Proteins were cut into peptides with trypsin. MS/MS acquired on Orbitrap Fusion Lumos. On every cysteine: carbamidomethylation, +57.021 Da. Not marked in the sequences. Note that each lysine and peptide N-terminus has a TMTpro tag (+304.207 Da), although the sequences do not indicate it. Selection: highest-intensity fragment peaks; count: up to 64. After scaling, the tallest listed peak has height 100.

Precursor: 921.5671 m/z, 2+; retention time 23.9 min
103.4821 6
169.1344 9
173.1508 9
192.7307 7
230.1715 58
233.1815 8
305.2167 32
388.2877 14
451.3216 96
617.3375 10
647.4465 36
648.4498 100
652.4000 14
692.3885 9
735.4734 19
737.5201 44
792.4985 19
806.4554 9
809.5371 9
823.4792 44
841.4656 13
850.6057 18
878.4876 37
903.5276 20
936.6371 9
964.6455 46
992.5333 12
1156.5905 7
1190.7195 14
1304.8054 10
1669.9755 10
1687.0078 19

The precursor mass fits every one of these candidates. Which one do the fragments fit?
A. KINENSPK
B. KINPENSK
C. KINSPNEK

B, which is KINPENSK.

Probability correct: 98%
Peak annotations:
* 305.2167 = intact tag
* 451.3216 = y1
* 652.4000 = y3
* 737.5201 = b1
* 850.6057 = b2
* 878.4876 = y5
* 936.6371 = a3
* 964.6455 = b3
* 992.5333 = y6
* 1190.7195 = b5
* 1304.8054 = b6